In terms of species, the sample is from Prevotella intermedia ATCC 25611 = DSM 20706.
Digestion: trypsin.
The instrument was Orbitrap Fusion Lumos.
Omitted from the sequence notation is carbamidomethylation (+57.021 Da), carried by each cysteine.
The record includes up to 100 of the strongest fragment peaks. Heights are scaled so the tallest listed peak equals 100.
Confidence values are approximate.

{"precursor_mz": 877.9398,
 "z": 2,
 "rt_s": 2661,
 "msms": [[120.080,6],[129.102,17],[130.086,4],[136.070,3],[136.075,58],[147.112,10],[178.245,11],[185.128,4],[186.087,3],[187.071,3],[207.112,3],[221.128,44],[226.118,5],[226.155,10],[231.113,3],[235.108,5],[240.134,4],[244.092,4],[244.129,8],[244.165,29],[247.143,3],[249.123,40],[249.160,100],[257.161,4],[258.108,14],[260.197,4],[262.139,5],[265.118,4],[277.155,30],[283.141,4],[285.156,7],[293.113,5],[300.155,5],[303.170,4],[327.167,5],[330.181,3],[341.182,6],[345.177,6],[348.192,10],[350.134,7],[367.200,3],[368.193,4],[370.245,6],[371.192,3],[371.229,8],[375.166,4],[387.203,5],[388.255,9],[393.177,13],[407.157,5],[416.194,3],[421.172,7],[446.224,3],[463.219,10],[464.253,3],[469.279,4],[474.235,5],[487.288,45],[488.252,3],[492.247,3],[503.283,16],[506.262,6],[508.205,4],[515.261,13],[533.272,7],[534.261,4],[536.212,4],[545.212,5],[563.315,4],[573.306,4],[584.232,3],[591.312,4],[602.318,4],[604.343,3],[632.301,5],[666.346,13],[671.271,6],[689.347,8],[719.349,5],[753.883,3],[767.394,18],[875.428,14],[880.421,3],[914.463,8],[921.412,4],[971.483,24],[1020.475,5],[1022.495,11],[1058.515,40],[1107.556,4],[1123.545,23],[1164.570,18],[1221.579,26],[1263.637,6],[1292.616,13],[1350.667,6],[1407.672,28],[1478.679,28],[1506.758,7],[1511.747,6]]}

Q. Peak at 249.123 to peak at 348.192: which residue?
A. Observed difference: 99.069. Matching residue: valine (V). Residue mass: 99.068.

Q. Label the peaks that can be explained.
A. {"147.11": "y1 +K", "262.14": "y2 +D", "487.29": "y4 +PK", "602.32": "y5 +D", "689.35": "y6 +S", "875.43": "y7 +W", "1022.50": "y8 +F", "1123.55": "y9 +T", "1350.67": "y12 +GAV", "1506.76": "y14 +VG", "753.88": "y14^2", "249.12": "b2 +TF", "348.19": "b3 +V", "533.27": "b6 +GGA", "129.10": "y1-H2O", "130.09": "y1-NH3", "244.13": "y2-H2O", "469.28": "y4-H2O", "231.11": "b2-H2O", "330.18": "b3-H2O", "387.20": "b4-H2O", "515.26": "b6-H2O", "221.13": "a2", "186.09": "internal GGA", "285.16": "internal VGGA", "341.18": "internal DPK", "536.21": "internal FWSD", "120.08": "Imm-F"}

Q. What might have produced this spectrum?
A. TFVGGAVTFWSDPKDK
ID confidence: 99%
Looks chimeric with: YIADAYSGFTYDQLK (2+, m/z 877.92): y2 260.20, b2 277.16, y3 388.26, b4 463.22, y4 503.28, y5 666.35, y6 767.39, y7 914.46, y8 971.48, y9 1058.52, y10 1221.58, y11 1292.62, y13 1478.68